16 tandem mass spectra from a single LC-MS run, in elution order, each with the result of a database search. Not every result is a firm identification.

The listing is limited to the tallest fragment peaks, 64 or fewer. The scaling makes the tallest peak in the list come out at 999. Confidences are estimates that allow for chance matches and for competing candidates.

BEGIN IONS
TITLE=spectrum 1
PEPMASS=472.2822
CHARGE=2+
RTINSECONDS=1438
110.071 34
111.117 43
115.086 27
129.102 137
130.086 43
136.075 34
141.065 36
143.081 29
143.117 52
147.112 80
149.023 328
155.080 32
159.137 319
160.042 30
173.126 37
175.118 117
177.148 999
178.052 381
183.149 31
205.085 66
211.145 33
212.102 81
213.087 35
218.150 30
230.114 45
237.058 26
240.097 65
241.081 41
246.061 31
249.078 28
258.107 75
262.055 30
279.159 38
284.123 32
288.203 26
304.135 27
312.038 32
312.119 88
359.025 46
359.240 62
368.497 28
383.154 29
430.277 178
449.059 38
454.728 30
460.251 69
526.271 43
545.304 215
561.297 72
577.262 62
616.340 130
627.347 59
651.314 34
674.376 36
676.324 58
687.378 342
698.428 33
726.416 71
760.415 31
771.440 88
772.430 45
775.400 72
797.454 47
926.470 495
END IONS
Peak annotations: {"y1": 147.112, "y2": 218.150, "b3": 230.114, "b7": 627.347, "b8": 726.416, "b9": 797.454, "y1-H2O": 129.102, "y1-NH3": 130.086, "b3-H2O": 212.102}
ID: AGTVIANVAK
ID confidence: moderate, 70%
Lower-ranked matches: none found

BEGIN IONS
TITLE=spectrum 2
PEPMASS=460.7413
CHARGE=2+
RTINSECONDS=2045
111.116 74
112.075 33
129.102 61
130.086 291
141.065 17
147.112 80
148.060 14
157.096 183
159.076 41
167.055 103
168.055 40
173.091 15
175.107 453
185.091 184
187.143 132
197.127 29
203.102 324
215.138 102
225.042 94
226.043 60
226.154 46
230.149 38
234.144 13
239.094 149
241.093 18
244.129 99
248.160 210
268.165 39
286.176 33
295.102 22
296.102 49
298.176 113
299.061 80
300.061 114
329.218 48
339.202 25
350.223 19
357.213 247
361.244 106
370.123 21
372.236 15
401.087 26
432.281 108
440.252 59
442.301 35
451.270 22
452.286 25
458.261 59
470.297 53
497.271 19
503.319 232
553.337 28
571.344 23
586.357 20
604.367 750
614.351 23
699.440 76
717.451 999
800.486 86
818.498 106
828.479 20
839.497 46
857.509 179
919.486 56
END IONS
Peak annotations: {"y1": 147.112, "y2": 248.160, "y3": 361.244, "y4": 432.281, "y1-H2O": 129.102, "y1-NH3": 130.086, "y2-H2O": 230.149, "a2": 215.138}
ID: ELMDAITK
ID confidence: high, 90%
Lower-ranked matches: none found

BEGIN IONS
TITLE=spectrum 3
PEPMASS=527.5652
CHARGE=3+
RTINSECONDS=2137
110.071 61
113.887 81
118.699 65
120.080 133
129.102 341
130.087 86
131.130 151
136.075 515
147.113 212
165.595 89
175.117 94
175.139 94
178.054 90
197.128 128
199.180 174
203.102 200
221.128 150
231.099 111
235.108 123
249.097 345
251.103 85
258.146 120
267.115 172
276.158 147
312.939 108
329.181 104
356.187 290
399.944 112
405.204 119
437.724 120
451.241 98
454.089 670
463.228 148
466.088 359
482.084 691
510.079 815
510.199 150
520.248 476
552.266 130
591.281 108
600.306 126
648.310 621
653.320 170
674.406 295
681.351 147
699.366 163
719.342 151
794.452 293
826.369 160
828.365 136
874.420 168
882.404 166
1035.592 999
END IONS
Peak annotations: {"y1": 147.113, "y2": 276.158, "y3": 405.204, "y3^2+": 203.102, "b2": 258.146, "y1-H2O": 129.102, "y1-NH3": 130.087}
ID: KEEEVTSEEDEEK
ID confidence: high, 90%
Lower-ranked matches: none found

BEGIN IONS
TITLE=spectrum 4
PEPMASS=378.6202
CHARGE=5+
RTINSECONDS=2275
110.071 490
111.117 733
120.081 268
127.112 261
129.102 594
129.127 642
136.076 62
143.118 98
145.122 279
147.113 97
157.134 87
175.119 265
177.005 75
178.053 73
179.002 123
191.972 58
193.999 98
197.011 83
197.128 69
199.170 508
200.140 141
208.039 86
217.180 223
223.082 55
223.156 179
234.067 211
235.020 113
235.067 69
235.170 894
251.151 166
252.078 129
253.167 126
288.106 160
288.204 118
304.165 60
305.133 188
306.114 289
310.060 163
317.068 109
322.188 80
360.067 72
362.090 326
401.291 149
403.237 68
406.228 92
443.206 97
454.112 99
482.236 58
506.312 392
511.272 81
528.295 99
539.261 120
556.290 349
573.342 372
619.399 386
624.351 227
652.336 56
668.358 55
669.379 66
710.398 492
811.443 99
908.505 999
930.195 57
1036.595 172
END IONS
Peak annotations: {"y1": 175.119, "y2": 288.204, "y3": 401.291, "y5": 573.342, "y6": 710.398, "y7": 811.443, "y7^2+": 406.228, "y8": 908.505, "y9": 1036.595, "b5": 556.290, "b6": 669.379, "b2-NH3": 253.167, "b4-NH3": 482.236, "b5-NH3": 539.261, "b6-NH3": 652.336, "a5": 528.295, "internal RDNG": 443.206, "imm. H": 110.071}
ID: LRDNGLLAKPTHGDIIR
ID confidence: very high, 99%
Lower-ranked matches: none found

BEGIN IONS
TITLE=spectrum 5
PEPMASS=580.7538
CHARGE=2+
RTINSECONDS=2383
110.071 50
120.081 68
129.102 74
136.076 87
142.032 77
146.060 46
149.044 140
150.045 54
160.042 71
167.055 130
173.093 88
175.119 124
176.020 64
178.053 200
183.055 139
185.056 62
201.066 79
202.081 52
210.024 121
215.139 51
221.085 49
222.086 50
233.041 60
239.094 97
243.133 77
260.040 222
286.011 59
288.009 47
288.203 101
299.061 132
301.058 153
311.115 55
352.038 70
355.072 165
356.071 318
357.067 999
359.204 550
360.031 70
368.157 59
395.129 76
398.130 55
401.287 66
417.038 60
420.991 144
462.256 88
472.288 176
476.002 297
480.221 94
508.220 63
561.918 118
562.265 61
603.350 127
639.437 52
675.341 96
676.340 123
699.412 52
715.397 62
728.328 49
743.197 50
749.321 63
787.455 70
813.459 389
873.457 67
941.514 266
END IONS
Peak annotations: {"y1": 175.119, "y2": 288.203, "y3": 401.287, "y5": 603.350, "b4": 398.130, "b7-NH3": 743.197}
ID: (-17.03)-QGDNC(+57.02)DSIIR
ID confidence: high, 90%
Lower-ranked matches: none found

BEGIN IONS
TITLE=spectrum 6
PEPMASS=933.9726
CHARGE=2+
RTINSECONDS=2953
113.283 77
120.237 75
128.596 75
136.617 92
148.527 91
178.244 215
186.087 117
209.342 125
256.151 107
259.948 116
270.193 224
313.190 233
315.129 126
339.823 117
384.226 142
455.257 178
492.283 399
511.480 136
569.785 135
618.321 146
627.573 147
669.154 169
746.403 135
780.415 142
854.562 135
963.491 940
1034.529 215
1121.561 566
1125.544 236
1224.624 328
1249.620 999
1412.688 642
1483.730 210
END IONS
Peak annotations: {"y9": 963.491, "y10": 1034.529, "y11": 1121.561, "y13": 1249.620, "y14": 1412.688, "y15": 1483.730, "b3": 313.190, "b4": 384.226, "b5": 455.257, "b6": 618.321, "y2-H2O": 270.193}
ID: ALQAAYGASAPSMTSATLR
ID confidence: high, 90%
Lower-ranked matches: none found

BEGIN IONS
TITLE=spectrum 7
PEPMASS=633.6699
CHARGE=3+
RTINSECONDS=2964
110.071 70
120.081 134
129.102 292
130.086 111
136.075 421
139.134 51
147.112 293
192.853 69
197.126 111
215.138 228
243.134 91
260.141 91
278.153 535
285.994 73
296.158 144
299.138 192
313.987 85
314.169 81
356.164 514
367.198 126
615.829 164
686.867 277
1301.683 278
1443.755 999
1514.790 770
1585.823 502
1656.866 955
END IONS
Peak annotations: {"y11^2+": 615.829, "y12": 1301.683, "y13^2+": 686.867, "y14": 1443.755, "y15": 1514.790, "y16": 1585.823, "y17": 1656.866, "b2": 243.134, "b3": 314.169, "b3-H2O": 296.158, "b4-H2O": 367.198, "a2": 215.138}
ID: ELAAAAAAGGVSEEELVRR
ID confidence: high, 90%
Lower-ranked matches: none found

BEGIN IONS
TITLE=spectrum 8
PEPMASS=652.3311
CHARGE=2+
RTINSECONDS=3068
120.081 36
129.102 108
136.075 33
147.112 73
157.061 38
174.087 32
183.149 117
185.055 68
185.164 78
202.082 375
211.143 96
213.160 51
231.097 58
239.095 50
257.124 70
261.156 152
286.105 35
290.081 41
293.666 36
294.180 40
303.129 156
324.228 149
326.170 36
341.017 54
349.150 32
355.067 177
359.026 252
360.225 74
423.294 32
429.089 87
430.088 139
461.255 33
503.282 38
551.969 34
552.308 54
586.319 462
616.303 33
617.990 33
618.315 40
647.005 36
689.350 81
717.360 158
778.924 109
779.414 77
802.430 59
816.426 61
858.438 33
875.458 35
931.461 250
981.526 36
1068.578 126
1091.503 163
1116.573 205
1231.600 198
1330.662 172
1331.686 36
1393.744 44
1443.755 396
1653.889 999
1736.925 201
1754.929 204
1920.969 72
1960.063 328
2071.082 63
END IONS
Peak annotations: {"y1": 147.112, "y4": 503.282, "y5": 618.315, "y6": 689.350, "y7": 802.430, "y8": 931.461, "y9": 1091.503, "b2": 213.160, "y1-H2O": 129.102, "a2": 185.164}
ID: VLC(+57.02)ELADLQDK
ID confidence: high, 90%
Lower-ranked matches: none found

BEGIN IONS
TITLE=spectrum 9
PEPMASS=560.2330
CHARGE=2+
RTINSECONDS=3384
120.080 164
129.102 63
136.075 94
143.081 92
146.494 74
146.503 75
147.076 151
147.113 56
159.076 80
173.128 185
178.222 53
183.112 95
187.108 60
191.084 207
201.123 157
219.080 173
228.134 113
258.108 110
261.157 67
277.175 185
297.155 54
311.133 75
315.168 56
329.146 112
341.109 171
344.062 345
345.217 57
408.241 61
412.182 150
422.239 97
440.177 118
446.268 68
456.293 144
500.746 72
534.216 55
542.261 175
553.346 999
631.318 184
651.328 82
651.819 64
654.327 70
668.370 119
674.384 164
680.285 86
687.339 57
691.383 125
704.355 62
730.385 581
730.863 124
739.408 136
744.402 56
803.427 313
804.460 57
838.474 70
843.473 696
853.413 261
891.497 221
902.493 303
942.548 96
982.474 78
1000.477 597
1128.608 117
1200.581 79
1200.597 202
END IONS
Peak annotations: {"y1": 147.076, "y6": 680.285, "b3": 341.109, "b4": 440.177, "y2-H2O": 258.108, "y3-H2O": 329.146, "a4": 412.182, "imm. F": 120.080}
ID: (-17.03)-QNDVFGEAEQ
ID confidence: high, 90%
Lower-ranked matches: none found

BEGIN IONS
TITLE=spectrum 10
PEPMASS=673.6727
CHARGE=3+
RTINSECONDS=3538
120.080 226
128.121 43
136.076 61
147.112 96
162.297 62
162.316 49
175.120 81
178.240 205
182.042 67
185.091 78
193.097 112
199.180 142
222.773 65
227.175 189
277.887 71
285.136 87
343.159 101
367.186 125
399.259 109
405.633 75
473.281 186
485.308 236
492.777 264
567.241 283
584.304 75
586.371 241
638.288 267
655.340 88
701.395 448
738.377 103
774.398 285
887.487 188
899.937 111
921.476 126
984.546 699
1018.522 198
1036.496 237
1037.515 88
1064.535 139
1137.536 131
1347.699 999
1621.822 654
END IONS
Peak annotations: {"y1": 147.112, "y4": 485.308, "y7": 774.398, "y8": 921.476, "y9": 1036.496, "y10": 1137.536, "b3": 343.159, "b5": 584.304, "b6": 655.340, "imm. F": 120.080}
ID: VENLQAVQTDFSSDPLQK
ID confidence: very high, 99%
Lower-ranked matches: none found

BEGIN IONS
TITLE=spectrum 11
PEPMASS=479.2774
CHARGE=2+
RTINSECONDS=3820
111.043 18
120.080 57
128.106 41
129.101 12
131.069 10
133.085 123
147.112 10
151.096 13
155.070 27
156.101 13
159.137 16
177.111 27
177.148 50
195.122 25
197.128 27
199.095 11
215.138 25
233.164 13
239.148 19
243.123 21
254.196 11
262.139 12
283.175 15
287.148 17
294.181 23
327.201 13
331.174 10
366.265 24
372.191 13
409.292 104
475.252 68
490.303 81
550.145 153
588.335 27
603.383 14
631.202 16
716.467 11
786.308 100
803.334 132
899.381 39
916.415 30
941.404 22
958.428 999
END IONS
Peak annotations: {"b3": 372.191}
ID: KENNALLR
ID confidence: low, 60%
Lower-ranked matches: none found

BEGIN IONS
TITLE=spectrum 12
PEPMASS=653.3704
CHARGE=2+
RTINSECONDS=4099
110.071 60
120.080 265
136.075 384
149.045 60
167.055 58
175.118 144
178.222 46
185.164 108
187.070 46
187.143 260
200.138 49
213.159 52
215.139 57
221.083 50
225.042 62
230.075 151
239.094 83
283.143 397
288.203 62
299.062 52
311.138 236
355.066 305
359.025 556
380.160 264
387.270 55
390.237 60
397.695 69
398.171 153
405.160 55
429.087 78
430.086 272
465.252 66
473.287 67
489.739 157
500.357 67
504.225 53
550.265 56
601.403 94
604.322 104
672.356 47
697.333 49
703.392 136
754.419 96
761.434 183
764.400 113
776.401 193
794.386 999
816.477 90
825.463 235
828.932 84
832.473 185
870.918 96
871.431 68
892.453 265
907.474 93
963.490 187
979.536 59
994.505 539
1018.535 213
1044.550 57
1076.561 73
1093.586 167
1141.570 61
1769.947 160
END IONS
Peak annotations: {"y1": 175.118, "y4": 473.287, "y5": 604.322, "y6": 703.392, "y7": 816.477, "y8": 979.536, "y9": 1093.586, "b2": 213.159, "y9-NH3": 1076.561, "a2": 185.164, "imm. Y": 136.075}
ID: VINYLVMLNAR
ID confidence: high, 90%
Lower-ranked matches: none found

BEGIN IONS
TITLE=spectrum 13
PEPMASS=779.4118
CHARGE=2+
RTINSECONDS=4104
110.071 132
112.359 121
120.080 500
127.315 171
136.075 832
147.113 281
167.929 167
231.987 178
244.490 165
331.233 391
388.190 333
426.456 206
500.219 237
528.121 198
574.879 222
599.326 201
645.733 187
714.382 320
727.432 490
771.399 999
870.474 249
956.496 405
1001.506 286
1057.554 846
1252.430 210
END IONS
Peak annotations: {"y1": 147.113, "y3": 331.233, "y7": 727.432, "y9": 956.496, "y10": 1057.554, "b3": 388.190, "imm. Y": 136.075}
ID: (-17.03)-QIYLTDNPEAVAIK
ID confidence: high, 90%
Lower-ranked matches: none found

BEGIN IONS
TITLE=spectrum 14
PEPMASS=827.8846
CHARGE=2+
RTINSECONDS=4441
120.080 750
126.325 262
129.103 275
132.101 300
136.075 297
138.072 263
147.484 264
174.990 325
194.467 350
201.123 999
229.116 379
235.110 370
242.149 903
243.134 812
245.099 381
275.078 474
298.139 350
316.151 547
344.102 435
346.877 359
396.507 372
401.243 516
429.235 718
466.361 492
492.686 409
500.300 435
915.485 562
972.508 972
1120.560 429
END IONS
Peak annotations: {"y1": 132.101, "b2": 201.123, "b3": 316.151, "b4": 429.235, "y2-H2O": 242.149, "y2-NH3": 243.134, "b3-H2O": 298.139, "a4": 401.243, "imm. Y": 136.075}
ID: VTDLVDYVC(+57.02)NSEQL
ID confidence: high, 90%
Lower-ranked matches: none found

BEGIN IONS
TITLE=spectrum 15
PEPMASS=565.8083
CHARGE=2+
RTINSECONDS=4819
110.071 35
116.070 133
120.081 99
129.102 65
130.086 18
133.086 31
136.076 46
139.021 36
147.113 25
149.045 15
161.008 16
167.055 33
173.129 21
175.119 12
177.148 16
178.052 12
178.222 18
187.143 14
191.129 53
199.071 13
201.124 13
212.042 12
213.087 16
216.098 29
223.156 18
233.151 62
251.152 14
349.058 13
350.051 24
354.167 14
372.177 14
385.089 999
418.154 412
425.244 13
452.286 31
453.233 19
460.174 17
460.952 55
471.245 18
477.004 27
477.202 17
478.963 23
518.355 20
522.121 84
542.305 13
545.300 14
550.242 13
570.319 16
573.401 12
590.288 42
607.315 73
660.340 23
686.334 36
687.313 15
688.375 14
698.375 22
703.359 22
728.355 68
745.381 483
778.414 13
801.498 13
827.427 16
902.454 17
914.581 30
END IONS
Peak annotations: {"y1": 116.070, "b3": 372.177, "b4": 471.245, "b5": 570.319, "b6": 698.375, "b8": 902.454, "b3-H2O": 354.167, "b4-H2O": 453.233, "b7-H2O": 827.427, "imm. F": 120.081}
ID: EELVVQFGIP
ID confidence: high, 90%
Lower-ranked matches: none found

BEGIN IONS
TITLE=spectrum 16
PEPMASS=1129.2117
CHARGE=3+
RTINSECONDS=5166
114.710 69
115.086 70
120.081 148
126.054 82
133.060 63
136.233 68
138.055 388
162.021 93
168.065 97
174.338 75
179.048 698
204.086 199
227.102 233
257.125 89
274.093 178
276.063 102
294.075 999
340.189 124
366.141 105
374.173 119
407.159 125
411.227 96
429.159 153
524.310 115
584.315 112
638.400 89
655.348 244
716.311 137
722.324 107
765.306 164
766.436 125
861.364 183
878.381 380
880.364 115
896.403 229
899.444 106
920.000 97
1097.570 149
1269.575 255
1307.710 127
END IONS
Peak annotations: {"y1": 179.048, "y2": 294.075, "y3": 407.159, "b8": 896.403, "b11": 1269.575, "y2-H2O": 276.063, "b7-H2O": 765.306, "b8-H2O": 878.381, "internal PE": 227.102, "internal AAN": 257.125, "internal EIP": 340.189, "internal PEF": 374.173, "internal PEIAL": 524.310, "internal PEFPIA": 655.348, "imm. F": 120.081}
ID: YTNSSTEIPEFPIAPEIALELLM(+15.99)AANFLDC(+57.02)
ID confidence: low, 55%
Lower-ranked matches: none found

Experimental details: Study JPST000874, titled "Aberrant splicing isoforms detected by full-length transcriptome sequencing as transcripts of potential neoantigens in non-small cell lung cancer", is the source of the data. Sample origin: Homo sapiens. Sample details: material: cultured cells; health: non-small cell lung cancer; strain: VMRC-LCD; extract: tryptic peptides, SCX-StageTip fractionated. Protein digestion was performed with trypsin. Instrument: Orbitrap Fusion Lumos.